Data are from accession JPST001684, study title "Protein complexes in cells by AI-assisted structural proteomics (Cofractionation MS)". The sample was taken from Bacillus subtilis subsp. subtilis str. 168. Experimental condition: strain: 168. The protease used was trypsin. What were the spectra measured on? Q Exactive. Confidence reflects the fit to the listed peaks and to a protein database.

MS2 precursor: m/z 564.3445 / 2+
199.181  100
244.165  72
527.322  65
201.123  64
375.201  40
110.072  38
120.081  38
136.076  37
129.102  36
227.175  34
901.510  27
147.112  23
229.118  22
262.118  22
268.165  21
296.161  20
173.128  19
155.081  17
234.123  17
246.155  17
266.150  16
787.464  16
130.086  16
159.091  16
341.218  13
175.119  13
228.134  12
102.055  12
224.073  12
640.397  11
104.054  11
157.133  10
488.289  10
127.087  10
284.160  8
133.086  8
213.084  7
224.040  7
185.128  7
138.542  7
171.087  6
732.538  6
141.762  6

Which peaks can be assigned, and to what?
  147.112 y1 +K
  244.165 y2 +P
  527.322 y5 +PSV
  640.397 y6 +L
  787.464 y7 +F
  901.510 y8 +N
  227.175 b2 +LL
  341.218 b3 +N
  488.289 b4 +F
  129.102 y1-H2O
  130.086 y1-NH3
  199.181 a2
  228.134 int LN
  234.123 int NF-CO
  262.118 int NF
  266.150 int PSV-H2O
  284.160 int PSV
  375.201 int LNF
  120.081 imm(F)

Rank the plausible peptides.
LLNFLPSVPK - very strong, 99%

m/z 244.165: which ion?
The peak at m/z 244.165 belongs to y2, i.e. the last 2 residues (PK), charge 1+.